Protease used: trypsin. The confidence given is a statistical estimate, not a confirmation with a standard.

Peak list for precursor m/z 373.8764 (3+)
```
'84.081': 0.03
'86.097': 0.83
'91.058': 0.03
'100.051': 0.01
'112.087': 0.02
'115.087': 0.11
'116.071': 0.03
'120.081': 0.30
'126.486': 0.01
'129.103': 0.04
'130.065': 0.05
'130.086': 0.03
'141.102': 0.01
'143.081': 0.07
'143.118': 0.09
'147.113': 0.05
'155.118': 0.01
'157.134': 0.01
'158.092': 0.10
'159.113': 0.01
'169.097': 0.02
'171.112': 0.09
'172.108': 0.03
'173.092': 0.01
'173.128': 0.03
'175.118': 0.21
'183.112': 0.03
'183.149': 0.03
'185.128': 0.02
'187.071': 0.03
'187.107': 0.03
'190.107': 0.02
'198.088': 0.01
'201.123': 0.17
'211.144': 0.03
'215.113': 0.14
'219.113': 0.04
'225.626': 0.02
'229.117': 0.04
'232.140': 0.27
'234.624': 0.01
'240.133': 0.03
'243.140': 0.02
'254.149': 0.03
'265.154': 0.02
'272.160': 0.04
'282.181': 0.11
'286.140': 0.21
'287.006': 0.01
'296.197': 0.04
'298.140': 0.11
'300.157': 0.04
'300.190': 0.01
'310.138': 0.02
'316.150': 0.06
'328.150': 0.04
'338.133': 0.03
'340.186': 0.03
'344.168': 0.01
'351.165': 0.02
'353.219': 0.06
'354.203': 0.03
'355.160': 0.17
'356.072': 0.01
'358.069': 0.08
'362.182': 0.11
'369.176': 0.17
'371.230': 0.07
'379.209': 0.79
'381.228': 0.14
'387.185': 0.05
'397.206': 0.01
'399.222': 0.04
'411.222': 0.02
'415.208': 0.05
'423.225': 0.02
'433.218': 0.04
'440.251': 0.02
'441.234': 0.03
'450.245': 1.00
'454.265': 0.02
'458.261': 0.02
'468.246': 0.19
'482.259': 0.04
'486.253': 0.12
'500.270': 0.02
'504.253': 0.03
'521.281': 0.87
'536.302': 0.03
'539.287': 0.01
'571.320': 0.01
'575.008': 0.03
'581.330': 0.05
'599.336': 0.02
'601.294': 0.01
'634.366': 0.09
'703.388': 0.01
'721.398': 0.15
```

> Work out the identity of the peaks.
y1 (175.12) | y2 (232.14) | y3 (379.21) | y3^2+ (190.11) | y4 (450.25) | y4^2+ (225.63) | y5 (521.28) | y6 (634.37) | y7 (721.40) | b2 (171.11) | b3 (286.14) | b4 (399.22) | b5 (486.25) | b6 (599.34) | y1-17 (158.09) | y2-17 (215.11) | y3-17 (362.18) | y4-17 (433.22) | y5-17 (504.25) | y7-18 (703.39) | b5-18 (468.25) | b6-18 (581.33) | a2 (143.12) | a4 (371.23) | a5 (458.26) | internal AA-28 (115.09) | internal AA (143.08) | internal LA-28 (157.13) | internal LS-28 (173.13) | internal LS-18 (183.11) | internal LA (185.13) | internal AD (187.07) | internal LS (201.12) | internal AF (219.11) | internal DL (229.12) | internal SLA-18 (254.15) | internal SLA (272.16) | internal DLS-18 (298.14) | internal ADL (300.16) | internal DLS (316.15) | internal ADLS (387.19) | immonium L/I (86.10) | immonium R-17 (112.09) | immonium F (120.08)

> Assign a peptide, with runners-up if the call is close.
VADLSLAAFGR
Match confidence: very high, 99%

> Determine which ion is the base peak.
The annotation at m/z 450.245 is y4, which stands for the last 4 residues (AFGR), charge 1+.